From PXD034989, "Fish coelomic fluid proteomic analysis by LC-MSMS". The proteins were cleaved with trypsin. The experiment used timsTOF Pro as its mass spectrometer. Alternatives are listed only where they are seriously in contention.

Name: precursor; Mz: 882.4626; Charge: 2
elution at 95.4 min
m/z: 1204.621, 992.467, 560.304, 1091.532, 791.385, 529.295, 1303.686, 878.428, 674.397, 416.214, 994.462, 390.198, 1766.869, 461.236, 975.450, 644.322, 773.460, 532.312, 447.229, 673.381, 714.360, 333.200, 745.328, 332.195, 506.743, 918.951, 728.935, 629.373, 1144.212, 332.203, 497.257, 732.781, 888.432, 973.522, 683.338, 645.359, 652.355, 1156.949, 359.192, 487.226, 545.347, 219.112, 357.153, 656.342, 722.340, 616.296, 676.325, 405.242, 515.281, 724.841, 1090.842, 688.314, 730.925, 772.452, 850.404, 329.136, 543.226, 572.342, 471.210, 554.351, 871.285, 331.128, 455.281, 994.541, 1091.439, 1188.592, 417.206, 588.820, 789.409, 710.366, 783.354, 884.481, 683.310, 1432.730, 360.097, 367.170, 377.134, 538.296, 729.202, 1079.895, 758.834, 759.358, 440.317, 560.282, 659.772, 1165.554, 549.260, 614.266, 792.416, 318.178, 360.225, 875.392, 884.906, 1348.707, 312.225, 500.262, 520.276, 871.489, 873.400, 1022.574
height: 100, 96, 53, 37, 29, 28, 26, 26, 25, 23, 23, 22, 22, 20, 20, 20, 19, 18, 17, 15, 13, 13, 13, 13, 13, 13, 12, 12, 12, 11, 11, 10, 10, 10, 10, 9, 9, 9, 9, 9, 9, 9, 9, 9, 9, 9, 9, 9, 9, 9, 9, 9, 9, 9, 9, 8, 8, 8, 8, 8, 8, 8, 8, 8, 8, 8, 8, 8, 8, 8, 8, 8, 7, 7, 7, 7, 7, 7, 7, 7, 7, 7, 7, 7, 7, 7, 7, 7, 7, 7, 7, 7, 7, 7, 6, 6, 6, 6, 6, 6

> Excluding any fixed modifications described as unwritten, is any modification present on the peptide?
The answer is no.

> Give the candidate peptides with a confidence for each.
  AFLEVLVNSFDIGPDK | confident, 99%

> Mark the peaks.
mz,ion
219.112,b2+
312.225,internal-VLV
332.195,b3+
359.192,y3+
390.198,internal-FLE
416.214,y4+
455.281,internal-LEVL
461.236,b4+
529.295,y5+
532.312,a5+
560.304,b5+
644.322,y6+
652.355,y12++
673.381,b6+
772.452,b7+
791.385,y7+
878.428,y8+
973.522,b9+
975.450,y9-NH3+
992.467,y9+
1091.532,y10+
1204.621,y11+
1303.686,y12+
1348.707,b12+
1432.730,y13+

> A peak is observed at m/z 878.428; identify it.
Identity of m/z 878.428: y8+ - the last 8 residues (SFDIGPDK), charge 1+.

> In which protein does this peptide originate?
LOW QUALITY PROTEIN: collagen alpha-1(XII) chain (LOC106607687, A0A1S3S7Q4, Salmo salar), residues 459 to 474 (other genes whose proteins hold it: 1).

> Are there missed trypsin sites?
Missed sites: 0.

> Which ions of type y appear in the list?
y3, y4, y5, y6, y7, y8, y9, y10, y11, y12 and y13.